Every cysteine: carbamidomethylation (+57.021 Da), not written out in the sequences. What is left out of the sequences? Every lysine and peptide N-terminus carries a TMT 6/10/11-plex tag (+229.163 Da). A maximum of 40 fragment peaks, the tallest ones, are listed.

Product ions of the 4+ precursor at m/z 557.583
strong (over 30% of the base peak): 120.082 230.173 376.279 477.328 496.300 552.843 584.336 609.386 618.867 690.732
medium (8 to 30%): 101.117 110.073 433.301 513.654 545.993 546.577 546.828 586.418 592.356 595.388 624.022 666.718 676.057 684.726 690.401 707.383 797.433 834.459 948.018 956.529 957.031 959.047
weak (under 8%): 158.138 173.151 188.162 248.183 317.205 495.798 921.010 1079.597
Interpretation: STTKDLLFRDDTK
Reliability: confident
Modified residues: only the fixed ones | Formula: C90[13C]12H170N21[15N]3O30 | Theoretical neutral mass: 2226.2828 Da | Matched intensity: 56% | Cleavages seen: 8 of 12 | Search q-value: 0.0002 | Source protein: Serotransferrin (Tf, Q921I1) | Observed mass: 2226.303 Da | Residues whose order the peaks leave open: T2-D5, F8-R9
What each peak is:
376.279: y1
477.328: y2
592.356: y3
707.383: y4
618.867: y8(2+)
317.205: b1
496.300: b5(2+)
552.843: b6(2+)
609.386: b7(2+)
545.993: b10(3+)
584.336: b11(3+)
120.082: immonium F
230.173: cleaved tag

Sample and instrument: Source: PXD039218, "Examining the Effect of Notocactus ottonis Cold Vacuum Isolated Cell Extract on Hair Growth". Topical application of a cactus (Notocactus ottonis) cell extract, minoxidil (positive control) or vehicle was tested for hair growth in mice. Back skin was sampled at 1, 2 and 3 weeks for TMT-based proteomics. Experimental condition: organism: Mus musculus; material: skin; treatment: vehicle (propylene glycol, ethanol, water); time: 1 week; fraction: 4. Proteolysis was carried out with trypsin. Acquisition: HCD on Q Exactive.